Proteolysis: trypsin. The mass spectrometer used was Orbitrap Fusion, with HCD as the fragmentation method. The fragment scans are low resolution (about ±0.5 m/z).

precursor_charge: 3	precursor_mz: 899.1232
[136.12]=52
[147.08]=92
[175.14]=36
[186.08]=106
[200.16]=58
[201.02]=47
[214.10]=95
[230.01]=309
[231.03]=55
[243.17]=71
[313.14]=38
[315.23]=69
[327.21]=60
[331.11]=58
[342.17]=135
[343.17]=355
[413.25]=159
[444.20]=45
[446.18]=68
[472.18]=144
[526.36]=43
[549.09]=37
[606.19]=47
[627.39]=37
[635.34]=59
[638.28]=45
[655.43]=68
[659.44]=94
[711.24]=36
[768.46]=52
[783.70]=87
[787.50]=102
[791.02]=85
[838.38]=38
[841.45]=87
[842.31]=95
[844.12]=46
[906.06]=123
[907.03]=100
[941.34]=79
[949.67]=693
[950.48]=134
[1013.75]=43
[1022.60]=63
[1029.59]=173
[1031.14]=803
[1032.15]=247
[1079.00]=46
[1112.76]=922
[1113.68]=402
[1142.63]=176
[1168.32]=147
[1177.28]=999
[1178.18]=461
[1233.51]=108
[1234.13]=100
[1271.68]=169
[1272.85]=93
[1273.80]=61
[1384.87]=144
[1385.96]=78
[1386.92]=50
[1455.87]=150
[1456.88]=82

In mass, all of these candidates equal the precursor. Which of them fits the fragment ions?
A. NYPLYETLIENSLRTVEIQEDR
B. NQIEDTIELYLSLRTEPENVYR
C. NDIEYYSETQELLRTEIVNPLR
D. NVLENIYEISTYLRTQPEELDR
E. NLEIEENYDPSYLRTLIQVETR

C, i.e. NDIEYYSETQELLRTEIVNPLR. Series b and y, matched ions: 3 for A, 4 for B, 17 for C, 5 for D and 5 for E.

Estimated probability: 99%
Peak assignments:
- Imm-Y, 136.12
- y_1, 175.14
- b_2, 230.01
- a_3, 315.23
- b_3, 343.17
- a_4, 444.20
- b_4, 472.18
- b_5, 635.34
- y_6, 711.24
- y_13^2 or b_13-H2O^2, 791.02
- y_14^2, 841.45
- y_15^2, 906.06
- y_16^2, 949.67
- y_17^2, 1031.14
- y_18^2, 1112.76
- y_19-H2O^2, 1168.32
- y_19^2, 1177.28
- y_20^2, 1233.51